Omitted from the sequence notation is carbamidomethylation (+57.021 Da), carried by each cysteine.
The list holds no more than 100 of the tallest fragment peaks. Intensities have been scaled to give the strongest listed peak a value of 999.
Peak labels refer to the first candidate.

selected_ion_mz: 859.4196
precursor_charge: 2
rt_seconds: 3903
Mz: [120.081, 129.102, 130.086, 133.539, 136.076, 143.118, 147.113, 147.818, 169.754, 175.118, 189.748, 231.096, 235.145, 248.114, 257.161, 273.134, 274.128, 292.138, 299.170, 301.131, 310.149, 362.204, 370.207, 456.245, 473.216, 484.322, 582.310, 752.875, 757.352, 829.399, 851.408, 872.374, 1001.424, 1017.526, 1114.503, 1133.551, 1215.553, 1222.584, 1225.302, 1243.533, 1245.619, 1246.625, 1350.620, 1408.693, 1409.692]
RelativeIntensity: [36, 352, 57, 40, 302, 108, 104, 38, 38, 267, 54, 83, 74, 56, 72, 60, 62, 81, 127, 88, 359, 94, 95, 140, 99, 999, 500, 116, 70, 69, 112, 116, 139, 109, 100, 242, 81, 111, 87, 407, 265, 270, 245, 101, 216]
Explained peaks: [(175.118, "y_1 +R"), (484.322, "y_4 +PIV"), (1017.526, "y_9"), (1245.619, "y_11 +LD"), (1408.693, "y_12 +Y"), (310.149, "b_3 +ATH"), (473.216, "b_4 +Y"), (257.161, "y_2-17"), (292.138, "b_3-18"), (136.076, "immonium Y"), (1246.625, "y_11 isotope")]
Assignment: ATHYLDTSTEDPIVR
Certainty: high
Close rivals: none
PTMs: none; Error: -4.2 ppm; Bonds covered: 5 of 14; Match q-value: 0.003; Protein: CUL3 (MEDL_20679, A0A8S3RAM4); Organism: Mytilus edulis; Observed mass: 1716.825 Da; Order not shown by the fragments: A1-H3, L5-D6, T7-D11, P12-V14

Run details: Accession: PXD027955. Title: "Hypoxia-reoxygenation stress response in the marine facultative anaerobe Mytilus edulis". The sample material stems from Mytilus edulis. Recorded for this sample: material: digestive gland mitochondria; extract: phosphoprotein enrichment; treatment: hypoxia-reoxygenation (10 min anoxia, 15 min reoxygenation). The peptides come from proteins digested with trypsin. What were the spectra measured on? Q Exactive.